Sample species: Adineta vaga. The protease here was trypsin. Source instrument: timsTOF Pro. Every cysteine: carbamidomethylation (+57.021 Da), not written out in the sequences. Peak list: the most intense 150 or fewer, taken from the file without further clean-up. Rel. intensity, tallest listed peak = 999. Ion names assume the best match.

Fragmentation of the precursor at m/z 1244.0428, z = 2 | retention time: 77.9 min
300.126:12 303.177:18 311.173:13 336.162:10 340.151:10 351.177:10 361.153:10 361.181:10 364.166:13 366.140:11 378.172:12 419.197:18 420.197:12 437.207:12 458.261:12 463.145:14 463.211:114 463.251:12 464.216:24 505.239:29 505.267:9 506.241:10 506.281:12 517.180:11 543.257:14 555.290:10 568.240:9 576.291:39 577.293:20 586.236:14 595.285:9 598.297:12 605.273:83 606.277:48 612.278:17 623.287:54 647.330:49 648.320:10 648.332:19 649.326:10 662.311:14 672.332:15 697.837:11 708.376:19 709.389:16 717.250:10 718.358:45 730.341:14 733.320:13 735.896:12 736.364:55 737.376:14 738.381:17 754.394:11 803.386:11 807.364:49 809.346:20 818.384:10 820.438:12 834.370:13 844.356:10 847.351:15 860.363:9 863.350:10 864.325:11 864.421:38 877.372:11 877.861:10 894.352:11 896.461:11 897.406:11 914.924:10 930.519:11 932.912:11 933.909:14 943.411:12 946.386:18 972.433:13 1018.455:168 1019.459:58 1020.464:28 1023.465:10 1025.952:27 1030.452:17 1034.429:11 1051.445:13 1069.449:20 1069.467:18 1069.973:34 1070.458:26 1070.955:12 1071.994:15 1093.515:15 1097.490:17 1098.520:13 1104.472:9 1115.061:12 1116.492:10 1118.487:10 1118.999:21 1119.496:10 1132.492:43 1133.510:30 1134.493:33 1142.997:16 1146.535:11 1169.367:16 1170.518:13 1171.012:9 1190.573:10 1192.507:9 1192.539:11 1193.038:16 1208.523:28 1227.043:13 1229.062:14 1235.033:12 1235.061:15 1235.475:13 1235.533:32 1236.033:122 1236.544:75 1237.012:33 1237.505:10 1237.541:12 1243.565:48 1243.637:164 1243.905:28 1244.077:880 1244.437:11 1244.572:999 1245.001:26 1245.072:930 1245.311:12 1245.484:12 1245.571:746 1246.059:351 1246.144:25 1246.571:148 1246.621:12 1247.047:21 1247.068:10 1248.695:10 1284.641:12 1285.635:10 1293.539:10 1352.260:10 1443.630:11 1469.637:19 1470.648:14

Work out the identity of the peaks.
303.177 is y(2), 419.197 is b(4)-18, 437.207 is b(4), 463.211 is y(3), 464.216 is y(3) 13C, 543.257 is WLQD internal, 576.291 is y(4), 577.293 is y(4) 13C, 595.285 is a(5), 605.273 is b(5)-18, 606.277 is b(5)-18 13C, 623.287 is b(5), 647.330 is y(5), 648.332 is y(5) 13C, 708.376 is a(6), 718.358 is b(6)-18, 736.364 is b(6), 807.364 is y(6), 864.421 is b(7), 932.912 is y(15)^2, 1018.455 is y(8), 1019.459 is y(8) 13C, 1020.464 is y(8) 13C2, 1025.952 is y(16)^2, 1069.467 is y(17)^2, 1069.973 is y(17)^2 13C, 1093.515 is b(9), 1118.999 is y(18)^2, 1119.496 is y(18)^2 13C, 1132.492 is y(9), 1208.523 is b(10), 1235.033 is parent-18^2, 1235.533 is parent-17^2, 1469.637 is b(12), 1470.648 is b(12) 13C

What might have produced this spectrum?
SYVSWLQDNDFNPNCALCQR - very high, 99%

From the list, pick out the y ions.
y2, y3, y4, y5, y6, y8, y9, y15, y16, y17 and y18.